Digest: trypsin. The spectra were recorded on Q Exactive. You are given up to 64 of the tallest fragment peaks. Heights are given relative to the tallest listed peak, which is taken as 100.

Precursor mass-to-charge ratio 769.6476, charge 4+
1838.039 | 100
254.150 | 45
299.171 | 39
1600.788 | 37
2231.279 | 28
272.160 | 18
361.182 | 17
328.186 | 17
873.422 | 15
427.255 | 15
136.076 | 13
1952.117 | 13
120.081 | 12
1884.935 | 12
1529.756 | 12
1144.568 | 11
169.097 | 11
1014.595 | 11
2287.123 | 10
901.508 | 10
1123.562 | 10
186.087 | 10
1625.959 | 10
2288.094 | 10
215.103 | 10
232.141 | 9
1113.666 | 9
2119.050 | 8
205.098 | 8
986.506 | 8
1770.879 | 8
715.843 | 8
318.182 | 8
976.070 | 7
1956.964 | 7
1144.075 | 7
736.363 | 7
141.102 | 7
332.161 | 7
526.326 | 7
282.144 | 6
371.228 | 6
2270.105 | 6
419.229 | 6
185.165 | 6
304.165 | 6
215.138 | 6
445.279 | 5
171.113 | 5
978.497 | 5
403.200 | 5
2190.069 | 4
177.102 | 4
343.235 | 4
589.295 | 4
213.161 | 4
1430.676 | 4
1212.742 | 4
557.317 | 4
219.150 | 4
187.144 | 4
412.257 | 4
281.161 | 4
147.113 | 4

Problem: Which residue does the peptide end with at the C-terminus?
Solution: Arginine (R).

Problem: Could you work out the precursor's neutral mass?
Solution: 3074.561 Da, found by subtracting 1.00728 from the m/z and multiplying the difference by 4.

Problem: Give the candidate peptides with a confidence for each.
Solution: GTIVGFLTPAYANGIAVSGYHLHFIDEGR - 0.99

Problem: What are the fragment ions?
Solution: 120.081 (imm. F), 136.076 (imm. Y), 141.102 (internal PA-28), 169.097 (internal PA), 171.113 (internal GI), 177.102 (internal GF-28), 185.165 (internal IV-28), 186.087 (internal AN), 187.144 (internal TI-28), 205.098 (internal GF), 213.161 (internal IV), 215.138 (internal TI), 232.141 (y2), 254.150 (b3-18), 272.160 (b3), 304.165 (internal VGF), 318.182 (internal GFL), 332.161 (internal PAY), 343.235 (a4), 361.182 (y3), 371.228 (b4), 403.200 (internal PAYA), 419.229 (internal GFLT), 589.295 (y5), 715.843 (y12(2+)), 736.363 (y6), 873.422 (y7), 978.497 (y18(2+)), 986.506 (y8), 1123.562 (y9), 1144.075 (y21(2+)), 1144.568 (y21(2+) iso1), 1430.676 (y12), 1529.756 (y13), 1600.788 (y14), 1770.879 (y16), 1884.935 (y17), 2119.050 (y19), 2190.069 (y20), 2270.105 (y21-17), 2287.123 (y21)

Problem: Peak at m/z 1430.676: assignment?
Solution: For m/z 1430.676, the assignment is y12: the last 12 residues (SGYHLHFIDEGR), charge 1+.

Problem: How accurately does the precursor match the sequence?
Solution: Taking 769.6476 as the calculated m/z, the error equals 0.0 ppm.

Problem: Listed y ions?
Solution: y2, y3, y5, y6, y7, y8, y9, y12, y13, y14, y16, y17, y18, y19, y20 and y21.